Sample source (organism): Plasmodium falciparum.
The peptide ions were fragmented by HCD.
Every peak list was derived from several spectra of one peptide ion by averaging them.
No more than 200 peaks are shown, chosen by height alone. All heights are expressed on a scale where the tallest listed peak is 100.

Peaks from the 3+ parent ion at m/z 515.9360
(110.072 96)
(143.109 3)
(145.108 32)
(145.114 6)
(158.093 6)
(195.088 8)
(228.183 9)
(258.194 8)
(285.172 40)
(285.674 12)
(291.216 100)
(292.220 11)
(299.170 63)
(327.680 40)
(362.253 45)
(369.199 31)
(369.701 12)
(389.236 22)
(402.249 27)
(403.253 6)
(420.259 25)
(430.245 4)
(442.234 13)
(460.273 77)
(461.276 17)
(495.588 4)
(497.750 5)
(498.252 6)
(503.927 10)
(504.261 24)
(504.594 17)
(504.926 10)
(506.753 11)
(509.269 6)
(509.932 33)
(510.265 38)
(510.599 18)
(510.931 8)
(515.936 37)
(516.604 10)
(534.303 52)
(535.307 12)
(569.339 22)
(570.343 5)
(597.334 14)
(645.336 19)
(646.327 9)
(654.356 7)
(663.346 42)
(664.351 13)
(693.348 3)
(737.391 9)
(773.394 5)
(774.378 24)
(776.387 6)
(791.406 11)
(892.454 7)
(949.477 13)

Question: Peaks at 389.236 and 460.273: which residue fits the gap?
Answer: The match is alanine (A): gap 71.037, residue mass 71.037.

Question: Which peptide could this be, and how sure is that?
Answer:
1. (+144.10)-IMAHGTQENEK(+144.10), secure, 99%

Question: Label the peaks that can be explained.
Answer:
m/z 291.216: y(1)+
m/z 420.259: y(2)+
m/z 534.303: y(3)+
m/z 663.346: y(4)+
m/z 791.406: y(5)+
m/z 892.454: y(6)+
m/z 949.477: y(7)+
m/z 258.194: b(1)+
m/z 389.236: b(2)+
m/z 460.273: b(3)+
m/z 597.334: b(4)+
m/z 299.170: b(4)++
m/z 654.356: b(5)+
m/z 327.680: b(5)++
m/z 442.234: b(7)++
m/z 506.753: b(8)++
m/z 402.249: y(2)-H2O+
m/z 645.336: y(4)-H2O+
m/z 773.394: y(5)-H2O+
m/z 774.378: y(5)-NH3+
m/z 737.391: b(6)-H2O+
m/z 369.199: b(6)-H2O++
m/z 497.750: b(8)-H2O++
m/z 569.339: a(4)+
m/z 509.932: parent-H2O+++
m/z 510.265: parent-NH3+++
m/z 515.936: parent+++
m/z 195.088: int. HG
m/z 110.072: imm(H)
m/z 145.108: cleaved tag
m/z 292.220: y(1)+ isotope
m/z 369.701: b(6)-H2O++ isotope
m/z 403.253: y(2)-H2O+ isotope
m/z 461.276: b(3)+ isotope
m/z 498.252: b(8)-H2O++ isotope
m/z 510.599: parent-NH3+++ isotope
m/z 510.931: parent-NH3+++ 2nd isotope
m/z 535.307: y(3)+ isotope
m/z 570.343: a(4)+ isotope
m/z 664.351: y(4)+ isotope

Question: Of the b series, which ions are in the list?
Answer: b1, b2, b3, b4, b5, b7 and b8.

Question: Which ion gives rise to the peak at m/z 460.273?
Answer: The ion observed at m/z 460.273 is b(3)+. It represents the first 3 residues (IMA), charge 1+.

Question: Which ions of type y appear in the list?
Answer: y1, y2, y3, y4, y5, y6 and y7.